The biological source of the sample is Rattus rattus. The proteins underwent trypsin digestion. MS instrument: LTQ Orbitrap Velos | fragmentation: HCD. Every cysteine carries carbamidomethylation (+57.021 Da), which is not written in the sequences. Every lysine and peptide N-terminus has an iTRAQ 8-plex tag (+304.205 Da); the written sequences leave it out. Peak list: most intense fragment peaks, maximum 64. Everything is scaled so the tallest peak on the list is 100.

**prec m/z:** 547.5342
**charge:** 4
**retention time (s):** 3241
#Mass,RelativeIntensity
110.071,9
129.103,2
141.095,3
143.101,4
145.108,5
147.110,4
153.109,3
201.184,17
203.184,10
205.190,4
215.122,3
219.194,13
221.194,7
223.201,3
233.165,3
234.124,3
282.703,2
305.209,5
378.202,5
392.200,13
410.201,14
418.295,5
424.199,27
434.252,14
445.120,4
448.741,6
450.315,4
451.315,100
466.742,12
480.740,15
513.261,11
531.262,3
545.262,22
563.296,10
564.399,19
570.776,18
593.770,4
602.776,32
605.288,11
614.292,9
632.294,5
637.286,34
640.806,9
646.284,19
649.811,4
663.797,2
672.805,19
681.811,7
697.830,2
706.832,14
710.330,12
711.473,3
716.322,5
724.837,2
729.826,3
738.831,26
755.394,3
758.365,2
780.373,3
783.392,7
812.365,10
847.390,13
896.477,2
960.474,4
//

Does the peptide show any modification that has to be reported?
Yes, the following: oxidation on M3.

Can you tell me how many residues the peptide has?
Residue count: 13.

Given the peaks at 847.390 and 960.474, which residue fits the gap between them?
The match is leucine or isoleucine (L/I): gap 113.084, residue mass 113.084.

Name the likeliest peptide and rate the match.
EEM[Oxidation]HLEDSANFIK, probability 99%

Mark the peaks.
y1+ +K: 451.315
y2+ +I: 564.399
y2++: 282.703
y3+ +F: 711.473
b1+ +E: 434.252
b2+ +E: 563.296
b3+ +M[Oxidation]: 710.330
b4+ +H: 847.390
b4++: 424.199
b5+ +L: 960.474
b5++: 480.740
b6++ +E: 545.262
b7++ +D: 602.776
b9++ +SA: 681.811
b10++ +N: 738.831
b11++ +F: 812.365
b4-CH4SO+: 783.392
b5-CH4SO+: 896.477
b7-H2O++: 593.770
b8-H2O++: 637.286
b9-H2O++: 672.805
b10-H2O++: 729.826
H immonium: 110.071
whole tag: 305.209

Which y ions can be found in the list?
y1, y2 and y3.

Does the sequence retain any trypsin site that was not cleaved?
None present.

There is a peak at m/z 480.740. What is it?
The peak at m/z 480.740 belongs to b5++, i.e. the first 5 residues (EEMHL), charge 2+.